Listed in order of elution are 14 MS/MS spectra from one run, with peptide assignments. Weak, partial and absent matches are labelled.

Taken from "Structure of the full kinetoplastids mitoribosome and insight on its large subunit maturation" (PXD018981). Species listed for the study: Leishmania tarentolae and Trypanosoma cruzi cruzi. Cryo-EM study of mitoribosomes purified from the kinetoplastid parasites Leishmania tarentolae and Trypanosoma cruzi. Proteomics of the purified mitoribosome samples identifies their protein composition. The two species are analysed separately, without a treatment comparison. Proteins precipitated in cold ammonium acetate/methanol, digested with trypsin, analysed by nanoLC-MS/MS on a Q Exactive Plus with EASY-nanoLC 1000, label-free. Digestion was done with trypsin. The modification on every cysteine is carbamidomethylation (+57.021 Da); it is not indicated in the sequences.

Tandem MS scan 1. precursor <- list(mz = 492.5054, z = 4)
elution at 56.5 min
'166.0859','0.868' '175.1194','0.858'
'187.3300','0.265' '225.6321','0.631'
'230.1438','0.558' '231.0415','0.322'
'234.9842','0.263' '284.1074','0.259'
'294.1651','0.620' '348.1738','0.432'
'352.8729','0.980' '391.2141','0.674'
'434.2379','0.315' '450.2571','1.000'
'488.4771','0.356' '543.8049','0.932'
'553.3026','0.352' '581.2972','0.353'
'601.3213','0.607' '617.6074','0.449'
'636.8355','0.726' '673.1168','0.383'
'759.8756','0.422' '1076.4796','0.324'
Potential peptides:
- RHVGMNAN(+0.98)GSRIVSSPQR (confidence 60%)
Interpreted peaks:
* 175.1194 = y1
* 225.6321 = b4^2+
* 294.1651 = b2
* 348.1738 = b6^2+
* 450.2571 = b4
* 543.8049 = y10^2+
* 553.3026 = a5
* 581.2972 = b5
* 601.3213 = y11^2+
* 636.8355 = y12^2+

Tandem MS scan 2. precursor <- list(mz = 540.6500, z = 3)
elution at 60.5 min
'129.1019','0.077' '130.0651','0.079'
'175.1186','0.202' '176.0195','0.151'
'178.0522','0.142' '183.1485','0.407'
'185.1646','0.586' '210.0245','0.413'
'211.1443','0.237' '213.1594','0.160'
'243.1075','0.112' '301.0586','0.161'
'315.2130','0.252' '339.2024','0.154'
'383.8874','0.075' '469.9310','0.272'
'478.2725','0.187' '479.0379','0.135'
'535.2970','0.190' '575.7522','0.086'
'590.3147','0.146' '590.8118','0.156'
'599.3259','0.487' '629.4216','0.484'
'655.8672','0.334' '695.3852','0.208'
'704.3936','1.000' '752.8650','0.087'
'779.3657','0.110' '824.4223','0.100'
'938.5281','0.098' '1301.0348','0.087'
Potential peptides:
- VLPLQNPNN(+0.98)GKRIR (confidence 98%)
Bond coverage: 7 of 13; Stretches of unproven order: V1-L2, P7-N9, G10-I13
Interpreted peaks:
* 175.1186 = y1
* 183.1485 = int LP-CO
* 185.1646 = a2
* 211.1443 = int LP
* 213.1594 = b2
* 243.1075 = int QN
* 315.2130 = y5^2+
* 339.2024 = int PLQ
* 469.9310 = y12^3+
* 478.2725 = y8^2+
* 535.2970 = y9^2+
* 590.8118 = y10-NH3^2+
* 599.3259 = y10^2+
* 629.4216 = y5
* 655.8672 = y11^2+
* 704.3936 = y12^2+

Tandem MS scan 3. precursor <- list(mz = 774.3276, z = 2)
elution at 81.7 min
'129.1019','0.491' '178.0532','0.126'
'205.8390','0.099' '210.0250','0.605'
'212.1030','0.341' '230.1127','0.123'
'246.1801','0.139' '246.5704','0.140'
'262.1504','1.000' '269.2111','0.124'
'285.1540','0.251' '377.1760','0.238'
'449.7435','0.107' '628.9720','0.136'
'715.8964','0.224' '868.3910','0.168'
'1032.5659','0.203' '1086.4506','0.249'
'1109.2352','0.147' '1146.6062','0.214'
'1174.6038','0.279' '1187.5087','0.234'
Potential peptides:
- ATGMTSMDNYVN(+0.98)SR (confidence 90%)
Bond coverage: 6 of 13; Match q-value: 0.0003; Stretches of unproven order: A1-G3, S6-M7, D8-V11, S13-R14
Interpreted peaks:
* 212.1030 = b3-H2O
* 230.1127 = b3
* 262.1504 = y2
* 377.1760 = y3
* 868.3910 = y7
* 1086.4506 = y9
* 1187.5087 = y10

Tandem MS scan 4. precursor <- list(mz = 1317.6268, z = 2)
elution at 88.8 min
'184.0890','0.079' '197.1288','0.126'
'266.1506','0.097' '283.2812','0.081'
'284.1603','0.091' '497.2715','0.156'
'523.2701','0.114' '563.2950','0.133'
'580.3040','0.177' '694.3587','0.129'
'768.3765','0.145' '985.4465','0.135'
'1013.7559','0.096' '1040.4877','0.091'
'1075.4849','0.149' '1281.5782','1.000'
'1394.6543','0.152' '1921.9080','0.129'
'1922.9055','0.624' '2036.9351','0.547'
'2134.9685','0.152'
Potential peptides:
- NTPVSVNPTAEEIPAESESGTTSKTS with an M+1 precursor (confidence 60%)
Interpreted peaks:
* 197.1288 = int PV
* 266.1506 = int PVS-H2O
* 284.1603 = int PVS
* 497.2715 = int PVSVN
* 523.2701 = y5
* 580.3040 = b6-H2O
* 694.3587 = b7-H2O
* 768.3765 = y8
* 1281.5782 = y13
* 1394.6543 = y14
* 1921.9080 = y19
* 1922.9055 = y19 iso1
* 2134.9685 = y21

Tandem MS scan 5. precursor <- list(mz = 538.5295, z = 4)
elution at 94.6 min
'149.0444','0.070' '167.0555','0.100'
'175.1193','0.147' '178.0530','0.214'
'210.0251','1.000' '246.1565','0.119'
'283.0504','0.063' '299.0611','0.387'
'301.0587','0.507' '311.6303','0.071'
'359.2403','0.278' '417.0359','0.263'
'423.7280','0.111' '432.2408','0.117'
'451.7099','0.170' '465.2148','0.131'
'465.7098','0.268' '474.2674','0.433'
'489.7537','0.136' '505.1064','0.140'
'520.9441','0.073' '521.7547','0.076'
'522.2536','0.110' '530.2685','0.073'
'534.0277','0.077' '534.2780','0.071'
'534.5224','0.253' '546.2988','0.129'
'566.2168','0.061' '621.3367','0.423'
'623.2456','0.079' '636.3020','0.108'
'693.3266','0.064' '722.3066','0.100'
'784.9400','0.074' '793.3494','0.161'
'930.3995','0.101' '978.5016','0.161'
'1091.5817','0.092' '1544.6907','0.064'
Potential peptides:
- QDTTHGVAHLLN(+0.98)NKFDIAR (confidence 90%)
- QDTTHGVAHLLNN(+0.98)KFDIAR (confidence 5%)
Bond coverage: 8 of 18; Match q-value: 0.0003; Stretches of unproven order: Q1-L10, N13-K14
Interpreted peaks (best match):
* 175.1193 = y1
* 246.1565 = y2
* 311.6303 = b6-H2O^2+
* 359.2403 = y3
* 423.7280 = y7-NH3^2+
* 432.2408 = y7^2+
* 465.2148 = b9-H2O^2+
* 465.7098 = b9-NH3^2+
* 474.2674 = y4
* 489.7537 = y8^2+
* 521.7547 = b10-H2O^2+
* 522.2536 = b10-NH3^2+
* 534.0277 = prec-H2O^4+
* 534.2780 = prec-NH3^4+
* 546.2988 = y9^2+
* 566.2168 = b5-NH3
* 621.3367 = y5
* 623.2456 = b6-NH3
* 636.3020 = b12-NH3^2+
* 693.3266 = b13-NH3^2+
* 722.3066 = b7-NH3
* 793.3494 = b8-NH3
* 930.3995 = b9-NH3
* 978.5016 = y8
* 1091.5817 = y9

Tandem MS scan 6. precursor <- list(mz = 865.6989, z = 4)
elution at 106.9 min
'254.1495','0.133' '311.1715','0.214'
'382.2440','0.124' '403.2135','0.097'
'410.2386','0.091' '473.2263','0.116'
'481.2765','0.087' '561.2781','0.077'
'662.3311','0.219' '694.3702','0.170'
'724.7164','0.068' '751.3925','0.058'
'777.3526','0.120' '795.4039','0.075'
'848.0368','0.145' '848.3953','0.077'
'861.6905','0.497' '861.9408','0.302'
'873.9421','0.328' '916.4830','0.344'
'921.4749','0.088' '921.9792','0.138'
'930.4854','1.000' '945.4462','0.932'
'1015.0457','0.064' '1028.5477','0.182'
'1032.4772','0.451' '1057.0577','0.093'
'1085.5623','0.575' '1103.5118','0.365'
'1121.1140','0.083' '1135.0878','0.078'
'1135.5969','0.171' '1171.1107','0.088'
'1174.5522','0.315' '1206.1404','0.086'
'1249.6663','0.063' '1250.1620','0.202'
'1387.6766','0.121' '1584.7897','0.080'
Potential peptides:
- AIFRRPTLSETDGGSASIP(+15.99)VGGVAASPADTSAPMR with an M+1 precursor (confidence 90%)
Bond coverage: 13 of 34; Stretches of unproven order: A1-D12, S15-S17, P19-V23, S31-A32, P33-R35
Interpreted peaks:
* 403.2135 = y3
* 473.2263 = y9^2+
* 561.2781 = y5
* 662.3311 = y6
* 694.3702 = b12^2+
* 751.3925 = b14^2+
* 777.3526 = y7
* 848.3953 = y8
* 873.9421 = b17^2+
* 921.4749 = b18-H2O^2+
* 921.9792 = b18-NH3^2+
* 930.4854 = b18^2+
* 945.4462 = y9
* 1032.4772 = y10
* 1103.5118 = y11
* 1174.5522 = y12

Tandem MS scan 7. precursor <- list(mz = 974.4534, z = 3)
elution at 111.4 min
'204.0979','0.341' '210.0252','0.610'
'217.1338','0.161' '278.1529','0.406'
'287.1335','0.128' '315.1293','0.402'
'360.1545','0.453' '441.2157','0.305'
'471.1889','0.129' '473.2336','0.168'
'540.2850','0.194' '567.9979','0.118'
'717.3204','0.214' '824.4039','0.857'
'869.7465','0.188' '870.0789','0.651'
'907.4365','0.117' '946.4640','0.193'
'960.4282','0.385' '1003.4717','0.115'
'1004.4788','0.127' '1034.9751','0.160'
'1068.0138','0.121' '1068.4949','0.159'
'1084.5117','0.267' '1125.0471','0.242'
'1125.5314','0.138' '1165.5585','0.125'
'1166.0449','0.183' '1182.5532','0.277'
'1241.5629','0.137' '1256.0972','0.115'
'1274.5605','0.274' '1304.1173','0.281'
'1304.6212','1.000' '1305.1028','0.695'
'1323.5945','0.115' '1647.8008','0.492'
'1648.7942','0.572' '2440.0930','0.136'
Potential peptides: none found

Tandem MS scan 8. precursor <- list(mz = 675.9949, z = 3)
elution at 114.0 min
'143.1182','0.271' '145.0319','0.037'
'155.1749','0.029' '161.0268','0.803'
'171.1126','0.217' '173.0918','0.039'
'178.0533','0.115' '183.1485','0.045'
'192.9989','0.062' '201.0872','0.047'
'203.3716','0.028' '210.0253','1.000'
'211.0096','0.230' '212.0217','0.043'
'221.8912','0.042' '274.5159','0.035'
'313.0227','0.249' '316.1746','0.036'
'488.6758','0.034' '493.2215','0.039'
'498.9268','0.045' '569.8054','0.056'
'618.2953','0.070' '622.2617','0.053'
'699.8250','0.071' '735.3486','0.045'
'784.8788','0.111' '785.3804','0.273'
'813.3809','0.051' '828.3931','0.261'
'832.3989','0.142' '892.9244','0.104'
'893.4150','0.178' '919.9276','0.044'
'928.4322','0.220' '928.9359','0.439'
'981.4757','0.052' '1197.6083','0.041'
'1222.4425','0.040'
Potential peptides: no peptide assigned

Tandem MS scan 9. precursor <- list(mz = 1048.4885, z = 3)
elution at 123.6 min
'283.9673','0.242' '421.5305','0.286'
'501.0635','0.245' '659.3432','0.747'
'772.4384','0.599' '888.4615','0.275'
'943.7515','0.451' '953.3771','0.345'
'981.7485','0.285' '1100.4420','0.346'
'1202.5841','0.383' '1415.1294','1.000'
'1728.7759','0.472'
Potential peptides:
- SILPSDGQAEMHFPAGDADTDVDLPTSQAR with an M+2 precursor (confidence 60%)
Interpreted peaks:
* 659.3432 = y6
* 772.4384 = y7
* 1202.5841 = y11
* 1728.7759 = y17

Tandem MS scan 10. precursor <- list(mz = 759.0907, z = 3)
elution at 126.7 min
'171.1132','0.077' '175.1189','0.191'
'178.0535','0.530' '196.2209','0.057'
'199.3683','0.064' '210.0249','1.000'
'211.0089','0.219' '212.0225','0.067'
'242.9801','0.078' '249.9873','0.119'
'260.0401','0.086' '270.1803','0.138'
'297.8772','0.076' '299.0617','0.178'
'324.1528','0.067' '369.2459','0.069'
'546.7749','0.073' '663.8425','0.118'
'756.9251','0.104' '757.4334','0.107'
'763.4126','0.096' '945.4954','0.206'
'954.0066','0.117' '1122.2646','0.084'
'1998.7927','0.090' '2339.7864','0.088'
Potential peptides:
- GLVVPVLRDVQKADFAQIER, carrying a sodium ion in place of a proton (+21.982 Da) at an undetermined site (confidence 40%)
Interpreted peaks:
* 171.1132 = b2
* 175.1189 = y1
* 270.1803 = b3
* 369.2459 = b4
* 663.8425 = y11^2+
* 756.9251 = b14^2+
* 757.4334 = b14^2+ iso1
* 763.4126 = y6
* 945.4954 = y16-NH3^2+
* 954.0066 = y16^2+

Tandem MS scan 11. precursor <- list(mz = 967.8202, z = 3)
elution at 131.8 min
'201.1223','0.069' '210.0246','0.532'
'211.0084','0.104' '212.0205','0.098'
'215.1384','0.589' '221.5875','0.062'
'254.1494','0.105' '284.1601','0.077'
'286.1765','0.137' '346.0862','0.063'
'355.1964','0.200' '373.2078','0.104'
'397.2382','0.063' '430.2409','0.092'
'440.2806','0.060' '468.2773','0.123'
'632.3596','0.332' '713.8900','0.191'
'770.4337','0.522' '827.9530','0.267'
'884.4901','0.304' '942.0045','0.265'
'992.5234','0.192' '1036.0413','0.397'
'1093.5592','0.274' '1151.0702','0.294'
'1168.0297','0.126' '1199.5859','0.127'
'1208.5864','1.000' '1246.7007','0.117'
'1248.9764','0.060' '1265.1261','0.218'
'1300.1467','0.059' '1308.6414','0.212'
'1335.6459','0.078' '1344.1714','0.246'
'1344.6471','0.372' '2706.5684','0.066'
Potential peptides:
- TLASLN(+0.98)DDSTDIDLYPQELPRIPASR (confidence 99%)
Bond coverage: 15 of 25; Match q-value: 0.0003; Stretches of unproven order: T1-L2, P16-I22, P23-R26
Interpreted peaks:
* 201.1223 = int SL
* 215.1384 = b2
* 286.1765 = b3
* 346.0862 = int N(+0.98)DD
* 355.1964 = b4-H2O
* 373.2078 = b4
* 430.2409 = y4
* 468.2773 = b5-H2O
* 632.3596 = y11^2+
* 713.8900 = y12^2+
* 770.4337 = y13^2+
* 827.9530 = y14^2+
* 884.4901 = y15^2+
* 942.0045 = y16^2+
* 992.5234 = y17^2+
* 1036.0413 = y18^2+
* 1093.5592 = y19^2+
* 1151.0702 = y20^2+
* 1199.5859 = y21-H2O^2+
* 1208.5864 = y21^2+
* 1246.7007 = y11-NH3
* 1265.1261 = y22^2+
* 1308.6414 = y23^2+
* 1335.6459 = y24-NH3^2+
* 1344.1714 = y24^2+

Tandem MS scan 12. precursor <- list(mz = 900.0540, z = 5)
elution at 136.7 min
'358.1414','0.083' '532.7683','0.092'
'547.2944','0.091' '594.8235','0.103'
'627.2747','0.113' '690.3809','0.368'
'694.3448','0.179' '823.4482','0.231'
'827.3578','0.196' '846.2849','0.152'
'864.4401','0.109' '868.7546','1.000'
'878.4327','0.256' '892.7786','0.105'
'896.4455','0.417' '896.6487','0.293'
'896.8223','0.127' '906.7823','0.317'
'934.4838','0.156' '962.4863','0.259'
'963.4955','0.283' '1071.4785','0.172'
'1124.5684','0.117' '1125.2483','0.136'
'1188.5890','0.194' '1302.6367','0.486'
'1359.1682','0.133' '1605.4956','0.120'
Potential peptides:
- VTLTFQPASENQAEM(+15.99)LLPMEEDEDIPKAVETGVEMSTLRK with an M+3 precursor (confidence 55%)
Interpreted peaks:
* 358.1414 = int PME
* 627.2747 = int PASENQ
* 690.3809 = b6
* 823.4482 = y15^2+
* 868.7546 = y23^3+
* 1188.5890 = b11
* 1302.6367 = y23^2+
* 1359.1682 = y24^2+

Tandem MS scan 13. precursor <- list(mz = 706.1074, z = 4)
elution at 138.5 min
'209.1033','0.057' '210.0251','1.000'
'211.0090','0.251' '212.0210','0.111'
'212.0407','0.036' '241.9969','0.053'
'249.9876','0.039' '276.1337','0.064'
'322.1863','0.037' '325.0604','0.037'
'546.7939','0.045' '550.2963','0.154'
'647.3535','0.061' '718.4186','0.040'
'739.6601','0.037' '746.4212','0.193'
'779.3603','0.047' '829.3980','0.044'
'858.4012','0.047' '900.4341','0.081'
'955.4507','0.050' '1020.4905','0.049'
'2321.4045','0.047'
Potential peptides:
- HALLDPVFQAAVEEAHAWEETSIQK with an M+2 precursor (confidence 90%)
Bond coverage: 8 of 24; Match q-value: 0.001; Stretches of unproven order: H1-A2, L4-D5, F8-A10, A11-V12, E13-A17, W18-K25
Interpreted peaks:
* 209.1033 = b2
* 322.1863 = b3
* 546.7939 = b10^2+
* 550.2963 = b5
* 647.3535 = b6
* 718.4186 = a7
* 746.4212 = b7
* 779.3603 = y13^2+
* 955.4507 = y17-NH3^2+
* 1020.4905 = y8

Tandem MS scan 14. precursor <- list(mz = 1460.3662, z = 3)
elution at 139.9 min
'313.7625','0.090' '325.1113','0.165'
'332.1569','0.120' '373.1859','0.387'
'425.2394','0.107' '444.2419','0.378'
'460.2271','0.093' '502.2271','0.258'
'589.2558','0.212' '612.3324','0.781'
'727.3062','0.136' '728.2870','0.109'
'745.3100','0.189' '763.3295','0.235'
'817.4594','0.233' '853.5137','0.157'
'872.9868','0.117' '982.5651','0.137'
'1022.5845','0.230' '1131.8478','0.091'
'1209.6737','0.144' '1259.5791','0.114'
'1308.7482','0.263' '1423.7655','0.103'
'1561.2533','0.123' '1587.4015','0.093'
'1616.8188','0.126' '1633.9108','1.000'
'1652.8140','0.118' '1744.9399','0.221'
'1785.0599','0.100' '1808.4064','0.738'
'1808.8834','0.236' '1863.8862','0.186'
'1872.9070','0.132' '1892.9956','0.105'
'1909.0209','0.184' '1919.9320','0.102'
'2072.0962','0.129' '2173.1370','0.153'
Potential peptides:
- SSSPFQEPNTAIYDTYMSWTYFQPIDVNIEKLPAPEAK with an M+1 precursor (confidence 90%)
Bond coverage: 15 of 37; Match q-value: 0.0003; Stretches of unproven order: S1-Q6, P8-A11, Y13-W19, F22-Q23, P24-I25, N28-I29, K31-L32, P33-A34, P35-K38
Interpreted peaks:
* 332.1569 = int SPF
* 373.1859 = int PFQ
* 425.2394 = int PIDV
* 444.2419 = y4
* 502.2271 = int PFQE
* 612.3324 = y6
* 745.3100 = b7-H2O
* 763.3295 = b7
* 817.4594 = y15^2+
* 853.5137 = y8
* 872.9868 = y16-NH3^2+
* 982.5651 = y9
* 1209.6737 = y11
* 1259.5791 = b12
* 1308.7482 = y12
* 1423.7655 = y13
* 1616.8188 = y27^2+
* 1633.9108 = y15
* 1744.9399 = y16-NH3
* 1808.4064 = y31^2+
* 1863.8862 = y32-H2O^2+
* 1872.9070 = y32^2+
* 1909.0209 = y17
* 2072.0962 = y18
* 2173.1370 = y19